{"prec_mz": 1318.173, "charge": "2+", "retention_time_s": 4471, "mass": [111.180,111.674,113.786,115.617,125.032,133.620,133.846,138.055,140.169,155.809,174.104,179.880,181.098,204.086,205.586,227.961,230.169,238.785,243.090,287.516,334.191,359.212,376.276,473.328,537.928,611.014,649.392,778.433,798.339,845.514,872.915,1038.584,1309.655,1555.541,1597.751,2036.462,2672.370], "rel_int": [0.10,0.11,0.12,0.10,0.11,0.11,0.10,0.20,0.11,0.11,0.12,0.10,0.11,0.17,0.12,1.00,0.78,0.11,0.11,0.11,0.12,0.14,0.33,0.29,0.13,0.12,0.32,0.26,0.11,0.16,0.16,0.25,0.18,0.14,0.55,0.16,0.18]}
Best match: (+229.16)-EK(+229.16)EQGC(+57.02)YEDFIEC(+57.02)LK(+229.16)
Match probability: 0.99
Modifications: a TMT 6/10/11-plex tag on the N-terminus, a TMT 6/10/11-plex tag on K2, carbamidomethylation on C6, carbamidomethylation on C13 and a TMT 6/10/11-plex tag on K15
Calculated mass: 2634.3278 Da
Backbone bonds with an ion: 7 of 14
Precursor neutral mass: 2634.331 Da
Residues whose order the peaks leave open: K2-E3, Q4-D9, C13-L14
Assigned peaks: y1 376.28 | y3 649.39 | y4 778.43 | y6 1038.58 | b1 359.21 | b3 845.51 | b9 1597.75 | b10++ 872.92 | parent-NH3++ 1309.66 | tag ion 230.17

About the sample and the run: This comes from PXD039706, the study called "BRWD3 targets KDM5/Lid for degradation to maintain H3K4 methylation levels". Taxonomy: Drosophila melanogaster. Recorded for this sample: material: embryos; time: 18-24 h after egg laying; extract: anti-HA immunoprecipitation; mixed conditions: BRWD3-HA IP and Oregon-R control IP, 3 replicates each. Proteolysis: trypsin. Precursors were fragmented using HCD; instrument: Orbitrap Fusion.